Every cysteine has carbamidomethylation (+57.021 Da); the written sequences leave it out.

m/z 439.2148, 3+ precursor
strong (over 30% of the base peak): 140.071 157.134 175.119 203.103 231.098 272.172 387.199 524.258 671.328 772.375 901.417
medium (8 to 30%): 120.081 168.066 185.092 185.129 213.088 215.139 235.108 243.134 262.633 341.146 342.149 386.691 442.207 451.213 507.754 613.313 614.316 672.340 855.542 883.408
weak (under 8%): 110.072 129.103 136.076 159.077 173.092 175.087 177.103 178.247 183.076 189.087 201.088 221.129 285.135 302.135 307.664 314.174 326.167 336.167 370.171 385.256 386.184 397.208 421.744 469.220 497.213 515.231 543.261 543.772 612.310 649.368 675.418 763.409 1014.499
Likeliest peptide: TEALETFHPDR, probability 0.99
Molecular formula: C57H86N16O20 | Theoretical neutral mass: 1314.6204 Da | Bond coverage: 8 of 10 | Precursor neutral mass: 1314.623 Da | Residues whose order the peaks leave open: T1-E2, P9-D10
Fragment annotation:
y1	175.119
y3	387.199
y4	524.258
y4++	262.633
y5	671.328
y5++	336.167
y6	772.375
y6++	386.691
y7	901.417
y7++	451.213
y8	1014.499
y8++	507.754
b2	231.098
b3	302.135
y3-NH3	370.171
y7-H2O	883.408
y7-H2O++	442.207
b2-H2O	213.088
b4-H2O	397.208
a2	203.103
AL-CO internal	157.134
EA-CO internal	173.092
EA-H2O internal	183.076
AL internal	185.129
EA internal	201.088
LE-CO internal	215.139
LE internal	243.134
FH internal	285.135
EAL internal	314.174
TFH internal	386.184
FHPD internal	497.213
imm. H	110.072
imm. F	120.081

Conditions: The origin of the sample is Moorella thermoacetica ATCC 39073. The sample: strain: ATCC 39073. Proteins were proteolysed with trypsin. Recorded with HCD fragmentation (instrument: Orbitrap Fusion Lumos).